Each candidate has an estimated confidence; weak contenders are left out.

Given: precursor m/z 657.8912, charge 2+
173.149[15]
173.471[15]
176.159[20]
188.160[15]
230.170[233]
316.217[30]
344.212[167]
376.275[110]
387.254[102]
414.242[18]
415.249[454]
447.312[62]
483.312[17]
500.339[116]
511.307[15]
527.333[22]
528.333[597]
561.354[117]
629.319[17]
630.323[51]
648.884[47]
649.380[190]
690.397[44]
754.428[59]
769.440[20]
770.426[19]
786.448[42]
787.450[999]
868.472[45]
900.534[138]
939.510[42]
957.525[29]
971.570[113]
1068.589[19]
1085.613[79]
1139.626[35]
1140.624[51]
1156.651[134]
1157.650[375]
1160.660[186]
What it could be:
1) [+229.1629]-NALPENAK[+229.1629], 99%
Error: -2.3 ppm
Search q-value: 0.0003
From protein: Putative transcriptional activator hap3 protein (CTHT_0053940, G0SBK8)
Taxon: Chaetomium thermophilum
Measured neutral mass: 1313.768 Da
Stretches of unproven order: none
Peak labels: 787.450 = y_5, 528.333 = b_3, 415.249 = b_2, 230.170 = cleaved tag, 649.380 = precursor-NH3^2+, 344.212 = b_1, 900.534 = y_6, 561.354 = y_3, 500.339 = a_3, 971.570 = y_7, 376.275 = y_1, 387.254 = a_2, 447.312 = y_2, 754.428 = b_5, 648.884 = precursor-H2O^2+, 868.472 = b_6, 690.397 = y_4, 939.510 = b_7, 316.217 = a_1, 769.440 = y_5-H2O, 770.426 = y_5-NH3, 511.307 = b_3-NH3

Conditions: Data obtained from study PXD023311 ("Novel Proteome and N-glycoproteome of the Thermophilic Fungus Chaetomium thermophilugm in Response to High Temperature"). Species sampled: Thermochaetoides thermophila. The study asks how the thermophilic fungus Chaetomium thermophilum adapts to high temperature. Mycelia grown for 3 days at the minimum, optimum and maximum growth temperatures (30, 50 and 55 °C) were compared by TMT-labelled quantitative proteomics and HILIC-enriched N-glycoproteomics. The sample: strain: CGMCC 3.17990; material: mycelium; medium: CCM medium; time: 3 days growth; temperature: 30, 50 and 55 °C mixed in one TMT set; fraction: 18. The enzyme used for digestion was trypsin. For these measurements the instrument was Q Exactive Plus and fragmentation was done by HCD.